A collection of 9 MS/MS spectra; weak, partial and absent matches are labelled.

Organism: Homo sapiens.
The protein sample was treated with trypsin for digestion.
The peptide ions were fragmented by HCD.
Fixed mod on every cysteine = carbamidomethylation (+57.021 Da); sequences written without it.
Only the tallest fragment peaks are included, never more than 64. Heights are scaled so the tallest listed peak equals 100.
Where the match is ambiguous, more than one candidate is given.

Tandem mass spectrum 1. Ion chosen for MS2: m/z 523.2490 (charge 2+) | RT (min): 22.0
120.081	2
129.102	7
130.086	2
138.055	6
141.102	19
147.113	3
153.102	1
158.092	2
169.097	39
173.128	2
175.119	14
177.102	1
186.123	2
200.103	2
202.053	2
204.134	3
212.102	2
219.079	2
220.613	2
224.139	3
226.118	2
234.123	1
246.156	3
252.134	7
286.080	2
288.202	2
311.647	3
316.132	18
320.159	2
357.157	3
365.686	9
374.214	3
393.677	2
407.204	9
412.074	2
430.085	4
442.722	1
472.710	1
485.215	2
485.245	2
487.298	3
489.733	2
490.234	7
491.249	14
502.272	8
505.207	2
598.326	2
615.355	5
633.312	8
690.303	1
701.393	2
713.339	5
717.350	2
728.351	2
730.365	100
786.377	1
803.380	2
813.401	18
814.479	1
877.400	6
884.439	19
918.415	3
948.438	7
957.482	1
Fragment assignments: 175.119 y1+, 246.156 y2+, 374.214 y3+, 502.272 y4+, 633.312 y5+, 730.365 y6+, 365.686 y6++, 877.400 y7+, 948.438 y8+, 169.097 b2+, 316.132 b3+, 158.092 y1-NH3+, 485.245 y4-NH3+, 713.339 y6-NH3+, 813.401 y7-CH4SO+, 884.439 y8-CH4SO+, 252.134 b3-CH4SO+, 141.102 a2+, 491.249 prec-CH4SO++, 200.103 int. QA, 219.079 int. AM[Oxidation], 357.157 int. PMQ, 485.215 int. PMQQ
Call: PAM[Oxidation]PMQQAR
ID confidence: 99%
Matched intensity: 74%; Observed mass: 1044.483 Da

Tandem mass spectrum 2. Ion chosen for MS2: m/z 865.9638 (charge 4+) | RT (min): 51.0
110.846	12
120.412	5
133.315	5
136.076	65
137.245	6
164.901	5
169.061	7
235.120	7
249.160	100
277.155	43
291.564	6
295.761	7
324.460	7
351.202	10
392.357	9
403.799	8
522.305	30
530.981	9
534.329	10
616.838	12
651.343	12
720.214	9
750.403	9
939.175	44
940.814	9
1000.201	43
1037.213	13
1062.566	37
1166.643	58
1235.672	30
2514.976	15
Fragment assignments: 522.305 y4+, 651.343 y5+, 750.403 y6+, 616.838 y11++, 1166.643 y21++, 1000.201 y27+++, 277.155 b2+, 249.160 a2+, 235.120 int. HP, 136.076 Y immonium
Call: YLGQPSPFTHPHLLRPGEVTPGLSQVEYALR with an M+1 precursor
ID confidence: 60%
Competing matches: another sequence or form [40%]
Observed mass: 3459.826 Da (M+1 peak)

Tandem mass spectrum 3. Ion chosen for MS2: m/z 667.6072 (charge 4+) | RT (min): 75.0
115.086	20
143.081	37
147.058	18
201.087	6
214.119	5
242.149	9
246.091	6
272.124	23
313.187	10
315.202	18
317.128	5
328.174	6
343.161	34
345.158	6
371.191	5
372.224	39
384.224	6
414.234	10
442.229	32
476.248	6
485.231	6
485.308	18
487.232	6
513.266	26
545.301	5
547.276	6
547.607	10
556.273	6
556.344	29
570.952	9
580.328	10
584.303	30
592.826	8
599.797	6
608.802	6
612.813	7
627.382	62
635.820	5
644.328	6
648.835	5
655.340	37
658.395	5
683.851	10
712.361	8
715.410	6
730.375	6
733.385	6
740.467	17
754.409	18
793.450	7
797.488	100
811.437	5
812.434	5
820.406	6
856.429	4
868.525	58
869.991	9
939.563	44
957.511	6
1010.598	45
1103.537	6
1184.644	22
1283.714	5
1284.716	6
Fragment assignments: 315.202 y3+, 372.224 y4+, 485.308 y5+, 556.344 y6+, 627.382 y7+, 740.467 y8+, 797.488 y9+, 868.525 y10+, 939.563 y11+, 1010.598 y12+, 485.231 b5+, 556.273 b6+, 115.086 int. AA-CO, 143.081 int. AA, 201.087 int. AE, 214.119 int. AAA, 242.149 int. AVA, 272.124 int. AEA, 313.187 int. AVAA, 345.158 int. MAAA, 371.191 int. AEAV
Call: [Carbamyl]-AAEAVAAAVGTGATTAAVMAAAGIAAIGPAK
ID confidence: 90%
Matched intensity: 56%; Observed mass: 2666.400 Da

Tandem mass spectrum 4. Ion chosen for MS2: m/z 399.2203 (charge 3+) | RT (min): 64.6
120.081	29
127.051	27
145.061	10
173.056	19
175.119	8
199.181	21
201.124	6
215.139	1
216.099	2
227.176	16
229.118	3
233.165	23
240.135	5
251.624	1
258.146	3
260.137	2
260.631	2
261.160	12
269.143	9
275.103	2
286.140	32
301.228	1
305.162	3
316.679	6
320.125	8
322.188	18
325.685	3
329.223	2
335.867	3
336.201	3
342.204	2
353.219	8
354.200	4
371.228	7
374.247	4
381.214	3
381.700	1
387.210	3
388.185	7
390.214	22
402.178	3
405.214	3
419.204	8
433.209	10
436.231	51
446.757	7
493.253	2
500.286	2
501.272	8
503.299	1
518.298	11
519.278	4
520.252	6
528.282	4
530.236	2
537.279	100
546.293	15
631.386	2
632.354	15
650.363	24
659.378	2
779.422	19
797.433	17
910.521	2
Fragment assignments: 175.119 y1+, 322.188 y2+, 436.231 y3+, 537.279 y4+, 269.143 y4++, 650.363 y5+, 325.685 y5++, 797.433 y6+, 910.521 y7+, 173.056 b2+, 286.140 b3+, 546.293 b5+, 659.378 b6+, 305.162 y2-NH3+, 419.204 y3-NH3+, 520.252 y4-NH3+, 260.137 y4-H2O++, 260.631 y4-NH3++, 632.354 y5-H2O+, 316.679 y5-H2O++, 779.422 y6-H2O+, 390.214 y6-H2O++, 446.757 y7-H2O++, 503.299 y8-H2O++, 381.214 b4-H2O+, 528.282 b5-H2O+, 145.061 a2+, 258.146 a3+, 518.298 a5+, 631.386 a6+, 199.181 int. LL-CO, 201.124 int. DL-CO, 215.139 int. LT, 216.099 int. TN, 227.176 int. LL, 229.118 int. DL, 233.165 int. LF-CO, 261.160 int. LF, 342.204 int. DLL, 374.247 int. LLF, 120.081 F immonium
Call: GDLLFLTNFR
ID confidence: 99%
Matched intensity: 83%; Observed mass: 1194.639 Da

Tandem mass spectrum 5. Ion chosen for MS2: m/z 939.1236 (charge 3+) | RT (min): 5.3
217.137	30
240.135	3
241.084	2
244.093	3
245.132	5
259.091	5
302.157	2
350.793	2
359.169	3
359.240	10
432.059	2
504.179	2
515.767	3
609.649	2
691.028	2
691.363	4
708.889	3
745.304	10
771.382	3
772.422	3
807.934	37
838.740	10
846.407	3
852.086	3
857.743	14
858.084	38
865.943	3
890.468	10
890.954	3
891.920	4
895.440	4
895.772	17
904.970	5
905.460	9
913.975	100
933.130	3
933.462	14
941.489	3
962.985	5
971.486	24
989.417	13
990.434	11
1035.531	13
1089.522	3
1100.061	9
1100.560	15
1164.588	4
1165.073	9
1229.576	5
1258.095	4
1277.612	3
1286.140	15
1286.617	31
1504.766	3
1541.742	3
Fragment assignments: 359.240 y3+, 515.767 y8++, 772.422 y12++, 807.934 y13++, 913.975 y15++, 971.486 y16++, 1035.531 y17++, 1100.061 y18++, 1164.588 y19++, 838.740 y21+++, 1286.140 y22++, 895.440 y23+++, 245.132 b2+, 302.157 b3+, 359.169 b4+, 989.417 b9+, 904.970 y15-H2O++, 905.460 y15-NH3++, 962.985 y16-NH3++, 1277.612 y22-NH3++, 217.137 a2+, 933.130 prec-H2O+++, 933.462 prec-NH3+++, 241.084 int. EE-H2O, 244.093 int. GGE, 259.091 int. EE, 1100.560 y18++ M+1
Call: MLGGEEEKDPDAQKKEEERQEALR
ID confidence: 99%
Matched intensity: 64%; Observed mass: 2814.349 Da

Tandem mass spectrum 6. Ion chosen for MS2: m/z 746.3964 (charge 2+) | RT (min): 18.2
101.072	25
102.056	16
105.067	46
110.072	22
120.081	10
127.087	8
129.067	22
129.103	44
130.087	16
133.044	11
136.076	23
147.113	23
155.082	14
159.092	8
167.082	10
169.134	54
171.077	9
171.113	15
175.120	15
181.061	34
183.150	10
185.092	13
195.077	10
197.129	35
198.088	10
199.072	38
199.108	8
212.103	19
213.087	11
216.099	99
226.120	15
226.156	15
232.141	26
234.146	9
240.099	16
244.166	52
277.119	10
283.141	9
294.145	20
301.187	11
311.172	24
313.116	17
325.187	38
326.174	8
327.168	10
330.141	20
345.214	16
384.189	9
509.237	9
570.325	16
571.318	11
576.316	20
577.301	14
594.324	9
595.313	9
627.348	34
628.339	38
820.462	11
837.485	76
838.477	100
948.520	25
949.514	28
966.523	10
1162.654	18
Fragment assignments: 147.113 y1+, 244.166 y2+, 345.214 y3+, 570.325 y5+, 627.348 y6+, 837.485 y8+, 966.523 y9+, 1162.654 y11+, 216.099 b2+, 330.141 b3+, 129.103 y1-H2O+, 130.087 y1-NH3+, 226.156 y2-H2O+, 820.462 y8-NH3+, 948.520 y9-H2O+, 198.088 b2-H2O+, 199.072 b2-NH3+, 313.116 b3-NH3+, 509.237 b5-NH3+, 283.141 int. GPQ, 311.172 int. NPV, 326.174 int. PVQ[Deamidated], 327.168 int. PQT, 384.189 int. GPQT, 594.324 int. PIGPQT, 101.072 Q immonium
Call: SQNPVQ[Deamidated]PIGPQTPK
ID confidence: 80%
Competing matches: SQNPVQPIGPQ[Deamidated]TPK [20%]
Observed mass: 1490.778 Da

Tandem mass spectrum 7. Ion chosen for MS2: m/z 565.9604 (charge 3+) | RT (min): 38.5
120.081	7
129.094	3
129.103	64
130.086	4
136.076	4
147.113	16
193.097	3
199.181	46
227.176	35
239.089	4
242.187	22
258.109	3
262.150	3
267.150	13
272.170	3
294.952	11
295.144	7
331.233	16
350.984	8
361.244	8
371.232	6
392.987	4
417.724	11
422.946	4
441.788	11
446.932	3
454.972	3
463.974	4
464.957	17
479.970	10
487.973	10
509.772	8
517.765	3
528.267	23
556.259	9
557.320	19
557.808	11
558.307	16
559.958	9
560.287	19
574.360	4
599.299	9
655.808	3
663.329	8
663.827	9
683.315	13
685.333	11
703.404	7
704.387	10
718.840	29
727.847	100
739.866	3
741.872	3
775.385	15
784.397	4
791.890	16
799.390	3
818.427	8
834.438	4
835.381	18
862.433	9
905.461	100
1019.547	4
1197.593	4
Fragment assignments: 147.113 y1+, 331.233 y3+, 574.360 y5+, 703.404 y6+, 834.438 y7+, 417.724 y7++, 517.765 y9++, 1197.593 y10+, 599.299 y10++, 663.329 y11++, 727.847 y12++, 791.890 y13++, 528.267 y13+++, 242.187 b2+, 371.232 b3+, 862.433 b7+, 683.315 b11++, 739.866 b12++, 775.385 b13++, 129.103 y1-H2O+, 130.086 y1-NH3+, 557.320 y5-NH3+, 718.840 y12-H2O++, 559.958 prec-H2O+++, 560.287 prec-NH3+++, 258.109 int. EQ, 136.076 Y immonium, 663.827 y11++ M+1
Call: LKEQYAEMEKDLAK
ID confidence: 99%
Matched intensity: 51%; Observed mass: 1694.859 Da

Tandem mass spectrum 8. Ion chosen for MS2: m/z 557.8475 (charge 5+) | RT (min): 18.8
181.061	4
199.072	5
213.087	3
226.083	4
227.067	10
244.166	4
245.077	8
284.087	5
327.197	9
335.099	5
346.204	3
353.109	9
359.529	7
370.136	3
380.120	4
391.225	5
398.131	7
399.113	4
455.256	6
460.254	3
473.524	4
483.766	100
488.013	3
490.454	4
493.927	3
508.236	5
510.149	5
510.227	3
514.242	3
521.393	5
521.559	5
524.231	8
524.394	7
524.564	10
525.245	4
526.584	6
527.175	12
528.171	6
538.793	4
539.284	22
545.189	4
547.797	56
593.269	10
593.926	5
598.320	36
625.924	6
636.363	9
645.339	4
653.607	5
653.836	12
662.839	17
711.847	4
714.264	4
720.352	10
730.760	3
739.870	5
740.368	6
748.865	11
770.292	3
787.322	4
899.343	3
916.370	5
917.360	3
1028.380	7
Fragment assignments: 327.197 y5++, 391.225 y6++, 455.256 y7++, 483.766 y8++, 547.797 y9++, 598.320 y10++, 662.839 y11++, 720.352 y12++, 748.865 y13++, 245.077 b2+, 545.189 b5+, 917.360 b8+, 636.363 y5-NH3+, 539.284 y9-NH3++, 653.836 y11-H2O++, 711.847 y12-NH3++, 227.067 b2-H2O+, 284.087 b3-H2O+, 398.131 b4-H2O+, 399.113 b4-NH3+, 527.175 b5-H2O+, 899.343 b8-H2O+, 1028.380 b9-H2O+
Call: EDGNEEDKENQGDETQGQQPPQRR with an M+1 precursor
ID confidence: 90%
Matched intensity: 64%; Observed mass: 2784.201 Da (M+1 peak)

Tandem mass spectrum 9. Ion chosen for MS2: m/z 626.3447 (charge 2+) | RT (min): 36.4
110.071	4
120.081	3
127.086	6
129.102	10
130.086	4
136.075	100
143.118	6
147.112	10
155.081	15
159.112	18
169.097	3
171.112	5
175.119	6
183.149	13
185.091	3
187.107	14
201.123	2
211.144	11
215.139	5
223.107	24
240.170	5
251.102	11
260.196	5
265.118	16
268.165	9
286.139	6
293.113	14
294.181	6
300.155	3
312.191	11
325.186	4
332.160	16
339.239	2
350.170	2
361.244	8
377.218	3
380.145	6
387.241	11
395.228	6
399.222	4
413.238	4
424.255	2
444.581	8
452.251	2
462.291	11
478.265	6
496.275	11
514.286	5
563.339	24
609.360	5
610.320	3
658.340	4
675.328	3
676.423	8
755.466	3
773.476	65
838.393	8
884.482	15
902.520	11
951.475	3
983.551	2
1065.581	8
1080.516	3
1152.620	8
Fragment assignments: 147.112 y1+, 260.196 y2+, 361.244 y3+, 462.291 y4+, 563.339 y5+, 676.423 y6+, 773.476 y7+, 387.241 y7++, 902.520 y8+, 1065.581 y9+, 1152.620 y10+, 187.107 b2+, 350.170 b3+, 129.102 y1-H2O+, 130.086 y1-NH3+, 755.466 y7-H2O+, 169.097 b2-H2O+, 332.160 b3-H2O+, 159.112 a2+, 183.149 int. PI-CO, 211.144 int. PI, 215.139 int. IT, 223.107 int. SY-CO, 251.102 int. SY, 265.118 int. YE-CO, 293.113 int. YE, 294.181 int. PIT-H2O, 312.191 int. PIT, 380.145 int. SYE, 413.238 int. PITT, 514.286 int. PITTT, 136.075 Y immonium
Call: VSYEPITTTLK
ID confidence: 90%
Matched intensity: 74%; Observed mass: 1250.675 Da